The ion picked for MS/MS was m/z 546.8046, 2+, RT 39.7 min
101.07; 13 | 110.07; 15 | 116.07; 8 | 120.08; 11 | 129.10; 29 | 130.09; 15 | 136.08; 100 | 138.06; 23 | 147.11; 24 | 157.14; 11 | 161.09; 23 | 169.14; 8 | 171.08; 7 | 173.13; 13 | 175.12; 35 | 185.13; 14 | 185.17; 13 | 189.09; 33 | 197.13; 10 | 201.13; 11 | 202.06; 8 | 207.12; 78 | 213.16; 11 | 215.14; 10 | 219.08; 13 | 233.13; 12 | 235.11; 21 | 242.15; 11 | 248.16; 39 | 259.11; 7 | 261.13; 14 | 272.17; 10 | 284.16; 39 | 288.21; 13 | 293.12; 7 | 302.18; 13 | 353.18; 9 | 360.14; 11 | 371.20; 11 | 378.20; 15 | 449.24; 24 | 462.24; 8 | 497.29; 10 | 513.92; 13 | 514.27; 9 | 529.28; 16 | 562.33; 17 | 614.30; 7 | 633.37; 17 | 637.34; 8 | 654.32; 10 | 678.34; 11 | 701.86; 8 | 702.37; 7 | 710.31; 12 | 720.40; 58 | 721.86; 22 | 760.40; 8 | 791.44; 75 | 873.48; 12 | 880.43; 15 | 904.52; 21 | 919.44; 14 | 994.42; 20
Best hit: TSIASAIAGSSK
Conf.: 99%
Also possible: -
Mods: none | Elemental formula: C45H81N13O18 | Calculated mass: 1091.5823 Da | Intensity explained: 36% | Bond coverage: 8 of 11 | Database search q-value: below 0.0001 | Order taken from the database: T1-S2, G9-S11
Peak labels:
147.11 y(1) +K
378.20 y(4) +GSS
449.24 y(5) +A
562.33 y(6) +I
633.37 y(7) +A
720.40 y(8) +S
791.44 y(9) +A
904.52 y(10) +I
189.09 b(2) +TS
302.18 b(3) +I
129.10 y(1)-18
130.09 y(1)-17
171.08 b(2)-18
284.16 b(3)-18
161.09 a(2)
242.15 IAG internal
272.17 SIA internal

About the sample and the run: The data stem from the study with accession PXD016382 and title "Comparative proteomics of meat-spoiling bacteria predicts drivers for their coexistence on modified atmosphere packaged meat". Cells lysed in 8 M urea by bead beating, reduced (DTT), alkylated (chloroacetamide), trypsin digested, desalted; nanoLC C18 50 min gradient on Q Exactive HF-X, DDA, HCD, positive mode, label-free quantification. Experimental condition: material: bacterial cells; medium: meat simulation medium; time: exponential growth phase. For digestion, trypsin was used. Instrument: Q Exactive HF-X; fragmentation: HCD.